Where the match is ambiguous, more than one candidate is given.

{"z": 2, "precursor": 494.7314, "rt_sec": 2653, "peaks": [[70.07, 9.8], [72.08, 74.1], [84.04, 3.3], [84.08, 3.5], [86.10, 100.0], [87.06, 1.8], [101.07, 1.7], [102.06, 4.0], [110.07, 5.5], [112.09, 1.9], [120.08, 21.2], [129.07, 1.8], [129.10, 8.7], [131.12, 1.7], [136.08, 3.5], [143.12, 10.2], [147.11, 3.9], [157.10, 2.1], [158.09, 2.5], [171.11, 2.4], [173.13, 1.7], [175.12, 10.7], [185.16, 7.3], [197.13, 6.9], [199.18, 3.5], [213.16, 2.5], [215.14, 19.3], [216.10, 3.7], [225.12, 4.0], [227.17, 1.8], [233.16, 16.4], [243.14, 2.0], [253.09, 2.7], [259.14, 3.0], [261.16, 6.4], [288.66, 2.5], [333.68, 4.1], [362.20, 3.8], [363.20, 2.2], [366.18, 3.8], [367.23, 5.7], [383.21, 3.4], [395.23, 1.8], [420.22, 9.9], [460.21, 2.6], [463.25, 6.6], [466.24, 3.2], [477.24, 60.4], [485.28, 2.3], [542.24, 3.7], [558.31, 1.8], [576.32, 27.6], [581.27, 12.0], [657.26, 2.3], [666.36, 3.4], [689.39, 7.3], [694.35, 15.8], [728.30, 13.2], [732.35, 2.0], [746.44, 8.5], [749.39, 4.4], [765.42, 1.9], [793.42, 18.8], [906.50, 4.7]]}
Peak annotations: immonium L/I (86.10) | immonium R-NH3 (112.09) | immonium F (120.08) | immonium Y (136.08) | y1-NH3 (158.09) | y1 (175.12) | a2 (233.16) | y2-NH3 (259.14) | b2 (261.16) | y4 (542.24) | y5 (657.26) | y6 (728.30)
Candidate: FIADCYTR, probability 98%
Matched intensity: 31%; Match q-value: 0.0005; Protein: Ubiquitin carboxyl-terminal hydrolase 24 (USP24, Q9UPU5); Location: 869-876; Species: Homo sapiens; Observed mass: 987.448 Da
Another precursor seems to contribute: SQIHDIVLVGGSTR/3 at m/z 494.61, with b2 (216.10) | y3 (363.20) | y4 (420.22) | b4 (466.24) | y5 (477.24) | b5 (581.27) | y7 (689.39) | b6 (694.35) | b7 (793.42) | b8 (906.50)

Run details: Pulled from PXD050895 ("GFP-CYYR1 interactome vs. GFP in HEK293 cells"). The specimen is from Homo sapiens. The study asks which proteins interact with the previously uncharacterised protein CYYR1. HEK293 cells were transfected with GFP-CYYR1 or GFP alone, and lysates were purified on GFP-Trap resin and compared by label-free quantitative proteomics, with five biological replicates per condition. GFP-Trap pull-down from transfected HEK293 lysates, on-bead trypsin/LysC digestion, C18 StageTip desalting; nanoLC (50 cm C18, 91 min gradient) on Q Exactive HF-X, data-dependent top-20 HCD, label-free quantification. Sample details: strain: HEK293; material: cell lysate; extract: GFP-Trap affinity pull-down. The proteins underwent trypsin digestion. Instrument: Q Exactive HF-X (fragmentation by HCD).